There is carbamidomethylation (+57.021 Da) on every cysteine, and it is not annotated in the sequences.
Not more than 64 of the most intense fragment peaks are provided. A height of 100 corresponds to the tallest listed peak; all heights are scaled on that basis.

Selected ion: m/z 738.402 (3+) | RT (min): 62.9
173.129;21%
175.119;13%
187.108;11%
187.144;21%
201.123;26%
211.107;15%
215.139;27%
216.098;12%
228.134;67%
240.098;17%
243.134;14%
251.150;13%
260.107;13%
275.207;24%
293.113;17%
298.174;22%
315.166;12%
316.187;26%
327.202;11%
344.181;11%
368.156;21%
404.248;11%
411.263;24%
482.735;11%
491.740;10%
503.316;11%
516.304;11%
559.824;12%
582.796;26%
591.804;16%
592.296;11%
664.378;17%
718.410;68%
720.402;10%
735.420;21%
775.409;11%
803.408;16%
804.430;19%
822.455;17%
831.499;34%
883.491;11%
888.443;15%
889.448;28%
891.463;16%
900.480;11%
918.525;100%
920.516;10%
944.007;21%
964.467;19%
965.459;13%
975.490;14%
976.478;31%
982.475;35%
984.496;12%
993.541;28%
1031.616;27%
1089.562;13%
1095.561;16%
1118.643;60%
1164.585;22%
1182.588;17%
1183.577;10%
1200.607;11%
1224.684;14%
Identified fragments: 275.21 is y2+; 404.25 is y3+; 503.32 is y4+; 316.19 is y5++; 718.41 is y6+; 831.50 is y7+; 918.53 is y8+; 1031.62 is y9+; 516.30 is y9++; 1118.64 is y10+; 559.82 is y10++; 775.41 is y14++; 900.48 is y16++; 944.01 is y17++; 993.54 is y18++; 228.13 is b2+; 327.20 is b3+; 664.38 is b6+; 735.42 is b7+; 822.46 is b8+; 982.48 is b9+; 491.74 is b9++; 1095.56 is b10+; 1182.59 is b11+; 591.80 is b11++; 211.11 is b2-NH3+; 804.43 is b8-H2O+; 964.47 is b9-H2O+; 965.46 is b9-NH3+; 482.74 is b9-H2O++; 1164.59 is b11-H2O+; 582.80 is b11-H2O++; 173.13 is int(IS-CO); 187.11 is int(VS); 201.12 is int(IS); 216.10 is int(SQ); 251.15 is int(HI); 315.17 is int(QVS)
Peptide matches:
  VQVSHIASCISLSISQVEKK: very strong
Modifications: only the fixed ones
Theoretical neutral mass: 2212.1886 Da
Source protein: PCI domain-containing protein (A0A7M6UV03)
Protein positions: 346-365
Protein's organism: Nasonia vitripennis
Observed mass: 2212.184 Da
Residues the ladder does not order: V1-Q2, H5-I6

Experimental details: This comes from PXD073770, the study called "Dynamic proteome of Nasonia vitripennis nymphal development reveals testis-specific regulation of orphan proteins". The sample comes from Nasonia vitripennis. Digestion protease: trypsin. These spectra were measured on Q Exactive HF.